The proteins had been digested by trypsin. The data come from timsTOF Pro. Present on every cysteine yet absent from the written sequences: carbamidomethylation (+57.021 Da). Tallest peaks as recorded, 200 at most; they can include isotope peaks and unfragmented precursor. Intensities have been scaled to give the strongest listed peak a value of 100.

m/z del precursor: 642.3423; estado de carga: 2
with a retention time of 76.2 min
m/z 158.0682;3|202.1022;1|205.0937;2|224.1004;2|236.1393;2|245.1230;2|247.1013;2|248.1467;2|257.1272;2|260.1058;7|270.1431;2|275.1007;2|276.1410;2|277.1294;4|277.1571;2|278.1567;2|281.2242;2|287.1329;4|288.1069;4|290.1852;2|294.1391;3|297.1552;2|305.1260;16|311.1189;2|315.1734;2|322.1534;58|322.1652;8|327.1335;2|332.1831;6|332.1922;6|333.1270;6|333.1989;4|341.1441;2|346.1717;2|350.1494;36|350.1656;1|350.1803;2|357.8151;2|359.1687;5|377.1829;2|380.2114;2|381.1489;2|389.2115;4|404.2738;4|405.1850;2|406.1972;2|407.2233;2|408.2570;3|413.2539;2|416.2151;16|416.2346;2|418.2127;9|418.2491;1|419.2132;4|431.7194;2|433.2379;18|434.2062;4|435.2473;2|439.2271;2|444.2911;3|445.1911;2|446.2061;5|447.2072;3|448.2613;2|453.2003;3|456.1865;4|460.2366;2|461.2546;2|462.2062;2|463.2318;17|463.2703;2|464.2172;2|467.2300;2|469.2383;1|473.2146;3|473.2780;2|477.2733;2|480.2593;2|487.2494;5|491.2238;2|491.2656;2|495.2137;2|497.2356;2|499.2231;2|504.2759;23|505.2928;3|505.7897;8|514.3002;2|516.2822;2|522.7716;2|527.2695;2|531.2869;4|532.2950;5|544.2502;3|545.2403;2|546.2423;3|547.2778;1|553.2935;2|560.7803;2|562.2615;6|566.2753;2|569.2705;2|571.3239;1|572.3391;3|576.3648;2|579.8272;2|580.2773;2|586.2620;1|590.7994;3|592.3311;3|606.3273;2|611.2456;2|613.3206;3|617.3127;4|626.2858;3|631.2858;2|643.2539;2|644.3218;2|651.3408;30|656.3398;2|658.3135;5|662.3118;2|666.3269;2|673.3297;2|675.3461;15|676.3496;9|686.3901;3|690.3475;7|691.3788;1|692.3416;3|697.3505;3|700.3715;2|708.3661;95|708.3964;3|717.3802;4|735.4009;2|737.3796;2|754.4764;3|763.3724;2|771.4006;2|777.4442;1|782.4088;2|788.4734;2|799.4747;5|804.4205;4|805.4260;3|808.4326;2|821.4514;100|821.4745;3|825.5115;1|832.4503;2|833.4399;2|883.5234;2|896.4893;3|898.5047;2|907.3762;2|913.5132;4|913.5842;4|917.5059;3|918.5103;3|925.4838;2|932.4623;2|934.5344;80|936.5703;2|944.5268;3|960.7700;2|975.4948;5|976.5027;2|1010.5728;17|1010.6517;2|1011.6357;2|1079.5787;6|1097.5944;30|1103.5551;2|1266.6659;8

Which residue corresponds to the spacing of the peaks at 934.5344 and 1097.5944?
The spacing of 163.0600 matches tyrosine (Y), whose residue mass is 163.0633.

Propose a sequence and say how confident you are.
  WYLIGFATNAK 99%

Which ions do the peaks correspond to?
- internal ATN, 287.1329
- a(2), 322.1534
- y(3), 332.1922
- y(7)-NH3(2+), 346.1717
- b(2), 350.1494
- internal GFAT, 377.1829
- y(4)-NH3, 416.2151
- y(4), 433.2379
- b(3), 463.2318
- y(5)-NH3, 487.2494
- y(5), 504.2759
- y(6), 651.3408
- y(7), 708.3661
- y(8)-NH3, 804.4205
- y(8)-NH3+i, 805.4260
- y(8), 821.4514
- b(7)-H2O, 833.4399
- y(9)-NH3, 917.5059
- y(9)-NH3+i, 918.5103
- y(9), 934.5344
- y(10)-H2O, 1079.5787
- y(10), 1097.5944

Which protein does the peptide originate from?
Lipocalin-like (LOC113042283, A0A6P6JEW4, Carassius auratus), residues 37 to 47 (shared; other genes: 4).

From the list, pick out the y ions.
y3, y4, y5, y6, y7, y8, y9 and y10.

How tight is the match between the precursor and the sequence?
Referenced to the computed m/z of 642.3428, the error is -0.7 ppm.